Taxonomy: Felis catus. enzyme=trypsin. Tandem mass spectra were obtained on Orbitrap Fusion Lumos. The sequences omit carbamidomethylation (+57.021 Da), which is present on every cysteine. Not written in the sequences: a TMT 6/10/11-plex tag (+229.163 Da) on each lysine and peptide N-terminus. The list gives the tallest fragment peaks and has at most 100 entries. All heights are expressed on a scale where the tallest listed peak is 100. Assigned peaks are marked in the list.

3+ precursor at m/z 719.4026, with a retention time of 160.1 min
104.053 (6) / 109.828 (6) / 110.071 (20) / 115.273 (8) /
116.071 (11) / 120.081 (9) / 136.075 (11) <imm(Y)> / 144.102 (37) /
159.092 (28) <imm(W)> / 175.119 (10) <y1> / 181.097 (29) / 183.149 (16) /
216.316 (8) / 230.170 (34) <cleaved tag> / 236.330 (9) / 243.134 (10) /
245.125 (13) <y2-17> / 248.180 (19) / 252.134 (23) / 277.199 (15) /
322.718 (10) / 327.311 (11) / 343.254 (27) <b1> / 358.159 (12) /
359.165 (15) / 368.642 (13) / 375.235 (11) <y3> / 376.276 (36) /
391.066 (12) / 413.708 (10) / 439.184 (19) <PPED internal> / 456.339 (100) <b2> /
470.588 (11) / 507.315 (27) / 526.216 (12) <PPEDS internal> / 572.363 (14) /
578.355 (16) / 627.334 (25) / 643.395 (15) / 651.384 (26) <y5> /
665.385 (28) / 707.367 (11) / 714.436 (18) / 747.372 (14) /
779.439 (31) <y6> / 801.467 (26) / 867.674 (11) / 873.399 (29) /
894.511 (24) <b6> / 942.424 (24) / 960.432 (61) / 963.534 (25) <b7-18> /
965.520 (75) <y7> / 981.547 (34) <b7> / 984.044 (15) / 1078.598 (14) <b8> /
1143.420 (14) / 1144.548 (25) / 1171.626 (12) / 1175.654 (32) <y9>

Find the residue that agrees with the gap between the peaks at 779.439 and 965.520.
The observed gap, 186.081, agrees with the residue mass of tryptophan (W), 186.079.

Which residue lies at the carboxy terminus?
Arginine [R].

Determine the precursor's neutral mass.
2155.186 Da, from (m/z − 1.00728) × 3.

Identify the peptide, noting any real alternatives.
{"LLPPEDSPLWQYLLSR": "confident, 99%"}

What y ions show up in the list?
y1, y3, y5, y6, y7 and y9.

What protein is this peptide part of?
Catechol-O-methyltransferase domain containing 1 (COMTD1, A0ABI7ZHH1), residues 46 to 61.

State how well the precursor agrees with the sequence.
The calculated m/z comes out at 719.4033, for an error of -1.0 ppm.

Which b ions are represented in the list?
b1, b2, b6, b7 and b8.